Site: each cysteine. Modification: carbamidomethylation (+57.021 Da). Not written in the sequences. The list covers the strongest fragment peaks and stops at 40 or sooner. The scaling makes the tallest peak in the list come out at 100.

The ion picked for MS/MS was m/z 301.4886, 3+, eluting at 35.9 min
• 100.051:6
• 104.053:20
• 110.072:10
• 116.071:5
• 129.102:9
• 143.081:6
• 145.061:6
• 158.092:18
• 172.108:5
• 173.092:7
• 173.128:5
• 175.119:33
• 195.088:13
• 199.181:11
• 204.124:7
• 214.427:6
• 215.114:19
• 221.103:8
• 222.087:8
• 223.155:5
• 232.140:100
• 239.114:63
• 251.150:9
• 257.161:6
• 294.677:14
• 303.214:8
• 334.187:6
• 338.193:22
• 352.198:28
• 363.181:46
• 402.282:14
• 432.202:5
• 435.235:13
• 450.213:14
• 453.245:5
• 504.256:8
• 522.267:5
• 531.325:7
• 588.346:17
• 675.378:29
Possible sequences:
1. THLTSMGR | 0.99
Calculated monoisotopic mass: 901.4440 Da; Precursor mass error: -0.0 ppm; Matched intensity: 65%; Backbone bonds with an ion: 6 of 7; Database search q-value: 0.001; Neutral mass: 901.444 Da
Labelled peaks:
y2 232.140
b2 239.114
y3 363.181
y1 175.119
b3 352.198
Imm-M 104.053
y2-NH3 215.114
y1-NH3 158.092
y4 450.213
b4-H2O 435.235
Imm-H 110.072
internal HL 251.150
b2-H2O 221.103
b3-H2O 334.187
b5-H2O 522.267
b4 453.245
y4-H2O 432.202
internal HL-CO 223.155

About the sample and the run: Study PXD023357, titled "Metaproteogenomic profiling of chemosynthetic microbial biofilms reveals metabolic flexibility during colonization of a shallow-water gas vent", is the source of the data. The enzyme used for digestion was trypsin.